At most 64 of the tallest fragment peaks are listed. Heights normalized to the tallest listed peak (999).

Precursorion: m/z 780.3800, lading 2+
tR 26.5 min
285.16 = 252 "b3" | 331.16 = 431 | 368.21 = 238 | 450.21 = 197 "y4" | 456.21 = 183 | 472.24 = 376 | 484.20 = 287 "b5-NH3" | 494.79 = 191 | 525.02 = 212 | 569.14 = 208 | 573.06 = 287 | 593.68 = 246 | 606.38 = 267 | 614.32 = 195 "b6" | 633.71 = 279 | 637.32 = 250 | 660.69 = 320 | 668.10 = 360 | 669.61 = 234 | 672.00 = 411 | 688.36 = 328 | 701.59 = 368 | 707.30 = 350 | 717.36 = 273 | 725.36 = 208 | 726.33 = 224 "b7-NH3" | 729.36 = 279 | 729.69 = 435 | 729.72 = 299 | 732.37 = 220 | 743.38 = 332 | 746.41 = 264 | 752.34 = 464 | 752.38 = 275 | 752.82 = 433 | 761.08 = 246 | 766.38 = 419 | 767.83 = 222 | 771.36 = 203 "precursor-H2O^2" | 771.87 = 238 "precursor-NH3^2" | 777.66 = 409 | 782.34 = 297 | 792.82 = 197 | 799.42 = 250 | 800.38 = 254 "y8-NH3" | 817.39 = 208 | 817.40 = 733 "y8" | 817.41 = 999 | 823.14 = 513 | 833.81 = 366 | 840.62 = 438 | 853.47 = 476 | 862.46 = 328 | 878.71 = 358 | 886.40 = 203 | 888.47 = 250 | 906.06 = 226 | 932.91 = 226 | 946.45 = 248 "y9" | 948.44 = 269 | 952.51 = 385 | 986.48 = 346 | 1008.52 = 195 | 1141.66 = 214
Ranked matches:
1) GNLTDLEPNGVRSGM (confidence 90%)
Elemental formula: C63H106N20O24S; Monoisotopic mass: 1558.7410 Da; Protein's organism: Mus musculus; Precursor neutral mass: 1558.745 Da

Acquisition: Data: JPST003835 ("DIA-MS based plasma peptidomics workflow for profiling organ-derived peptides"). Source organism: Mus musculus. Conditions of this sample: material: liver; extract: endogenous peptide extract. Protease: none. The mass spectrometer used for acquisition was timsTOF HT.